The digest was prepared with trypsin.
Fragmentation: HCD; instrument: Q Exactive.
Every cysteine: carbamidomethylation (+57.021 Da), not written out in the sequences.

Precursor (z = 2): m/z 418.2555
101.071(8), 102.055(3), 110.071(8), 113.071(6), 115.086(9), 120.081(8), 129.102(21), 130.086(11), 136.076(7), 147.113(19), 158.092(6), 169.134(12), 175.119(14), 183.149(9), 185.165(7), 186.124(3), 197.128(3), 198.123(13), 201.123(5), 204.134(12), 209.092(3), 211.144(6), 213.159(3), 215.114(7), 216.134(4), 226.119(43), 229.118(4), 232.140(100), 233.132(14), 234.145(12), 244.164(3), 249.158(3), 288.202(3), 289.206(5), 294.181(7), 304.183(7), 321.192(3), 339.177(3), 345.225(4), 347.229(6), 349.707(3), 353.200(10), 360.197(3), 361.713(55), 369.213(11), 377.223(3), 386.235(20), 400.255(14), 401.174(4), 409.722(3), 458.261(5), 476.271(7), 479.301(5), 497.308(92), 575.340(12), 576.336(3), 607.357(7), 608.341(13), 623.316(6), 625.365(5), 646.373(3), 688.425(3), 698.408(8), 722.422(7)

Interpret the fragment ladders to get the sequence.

The neutral mass is 834.496 Da for the 2+ precursor at m/z 418.2555.

Starting from water plus a proton (19.018), the y series reads from the C-terminus:
y1 147.113: +128.095 = K
y2 204.134: +57.021 = G
y4 400.255: +196.121 = a gap (could be P + V, in either order)
y5 497.308: +97.053 = P
y6 625.365: +128.057 = Q
y7 722.422: +97.057 = P
Step from the final y ion to the whole peptide (MH+): 113.08 = L/I

What the steps support is LPQP[196.121 Da]GK; they leave the rest open. I and L are not distinguished.

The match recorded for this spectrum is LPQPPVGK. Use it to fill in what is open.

PV accounts for the 196.121 gap (calc. 196.121).
Calculated mass 834.496 Da; observed 834.496 Da.

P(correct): 0.99
Labelled peaks:
mz,ion
497.31,y(5)
361.71,y(7)++
129.10,y(1)-H2O
147.11,y(1)
400.26,y(4)
608.34,y(6)-NH3
204.13,y(2)
130.09,y(1)-NH3
353.20,y(7)-NH3++
183.15,a(2)
101.07,imm(Q)
722.42,y(7)
294.18,internal PPV
211.14,b(2)
625.37,y(6)
186.12,y(2)-H2O
321.19,b(3)-H2O
249.16,y(5)++